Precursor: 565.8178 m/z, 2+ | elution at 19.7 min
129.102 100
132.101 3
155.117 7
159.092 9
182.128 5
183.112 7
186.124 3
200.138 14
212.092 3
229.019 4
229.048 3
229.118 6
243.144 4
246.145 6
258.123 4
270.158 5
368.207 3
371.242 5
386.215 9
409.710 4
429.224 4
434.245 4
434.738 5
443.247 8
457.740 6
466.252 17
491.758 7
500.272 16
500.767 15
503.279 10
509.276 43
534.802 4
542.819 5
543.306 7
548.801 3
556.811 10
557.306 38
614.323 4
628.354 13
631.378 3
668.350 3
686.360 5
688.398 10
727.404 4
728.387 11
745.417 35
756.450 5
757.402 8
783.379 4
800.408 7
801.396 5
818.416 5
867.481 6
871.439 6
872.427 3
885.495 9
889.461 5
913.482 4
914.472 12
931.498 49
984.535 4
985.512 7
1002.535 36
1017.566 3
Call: KAWGGKKENL
ID confidence: confident, 99%
Modifications: none
Formula: C51H83N15O14
Calculated monoisotopic mass: 1129.6244 Da
Error: -3.0 ppm
Matched intensity: 60%
Cleavages seen: 9 of 9
Species: Homo sapiens
Matched peaks: {"132.101": "y1+", "159.092": "W immonium", "182.128": "b2-H2O+", "183.112": "b2-NH3+", "186.124": "internal GK", "200.138": "b2+", "229.118": "y2-NH3+", "243.144": "internal GGK", "246.145": "y2+", "258.123": "internal AW", "368.207": "b3-H2O+", "371.242": "internal GGKK", "386.215": "b3+", "429.224": "internal WGGK", "434.245": "b8-H2O++", "434.738": "b8-NH3++", "457.740": "y8-NH3++", "466.252": "y8++", "491.758": "b9-NH3++", "500.272": "b9++", "503.279": "y4+", "556.811": "precursor-H2O++", "557.306": "precursor-NH3++", "628.354": "b6+", "631.378": "y5+", "688.398": "y6+", "727.404": "y7-H2O+", "728.387": "y7-NH3+", "745.417": "y7+", "756.450": "b7+", "867.481": "b8-H2O+", "885.495": "b8+", "913.482": "y8-H2O+", "914.472": "y8-NH3+", "931.498": "y8+", "984.535": "y9-H2O+", "985.512": "y9-NH3+", "1002.535": "y9+"}

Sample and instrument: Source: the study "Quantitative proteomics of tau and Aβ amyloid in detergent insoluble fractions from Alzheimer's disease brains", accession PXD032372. Material from Homo sapiens was analysed. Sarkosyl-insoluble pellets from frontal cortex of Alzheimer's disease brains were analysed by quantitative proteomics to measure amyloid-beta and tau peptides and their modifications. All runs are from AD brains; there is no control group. 1% sarkosyl extraction of frontal cortex, 100,000g pellet, trypsin or Lys-N digestion, stable isotope labelled standards, label-free LC-MS/MS on Orbitrap. Conditions of this sample: material: frontal cortex; clinical group: Alzheimer's disease. Peptides were produced with Lys-N as the protease. Measured on Orbitrap Eclipse (HCD).